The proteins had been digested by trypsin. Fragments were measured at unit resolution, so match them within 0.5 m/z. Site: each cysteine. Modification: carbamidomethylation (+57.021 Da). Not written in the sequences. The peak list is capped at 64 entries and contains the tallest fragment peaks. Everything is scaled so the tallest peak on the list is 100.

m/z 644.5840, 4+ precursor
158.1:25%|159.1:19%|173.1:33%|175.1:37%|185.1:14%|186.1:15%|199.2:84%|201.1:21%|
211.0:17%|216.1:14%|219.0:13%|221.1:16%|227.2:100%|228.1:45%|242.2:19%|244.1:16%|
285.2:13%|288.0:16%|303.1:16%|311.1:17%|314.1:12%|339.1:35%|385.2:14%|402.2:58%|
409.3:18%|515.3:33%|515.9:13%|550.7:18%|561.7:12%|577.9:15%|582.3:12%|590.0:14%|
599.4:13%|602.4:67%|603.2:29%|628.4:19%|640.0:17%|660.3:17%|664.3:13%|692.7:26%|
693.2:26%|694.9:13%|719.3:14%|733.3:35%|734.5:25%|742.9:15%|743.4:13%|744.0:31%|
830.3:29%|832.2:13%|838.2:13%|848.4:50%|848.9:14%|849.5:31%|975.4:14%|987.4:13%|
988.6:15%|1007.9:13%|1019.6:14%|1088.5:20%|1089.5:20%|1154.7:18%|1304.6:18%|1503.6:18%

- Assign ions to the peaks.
  y1 +R at 175.1, y2 +Q at 303.1, y3 +V at 402.2, y4 +L at 515.3, y5 +S at 602.4, y6 +M at 733.3, y7 +D at 848.4, y14+++ at 550.7, y17++ +QGN at 975.4, b2 +LL at 227.2, b12++ at 664.3, b18++ at 987.4, y1-NH3 at 158.1, y2-H2O at 285.2, y3-NH3 at 385.2, y7-H2O at 830.3, b4-H2O at 409.3, a2 at 199.2, b11++ or a6 at 599.4, y5 isotope at 603.2

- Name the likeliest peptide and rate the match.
  #1 LLISLSQGNRDESTNVDMSLVQR | high

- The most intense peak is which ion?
  m/z 227.2 is b2: the first 2 residues (LL), charge 1+.

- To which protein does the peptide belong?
  Annexin A11 (Anxa11, P97384), residues 335 to 357.

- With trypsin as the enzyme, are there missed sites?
  1, on the C-terminal side of R10.

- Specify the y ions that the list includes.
  y1, y2, y3, y4, y5, y6, y7, y14 and y17.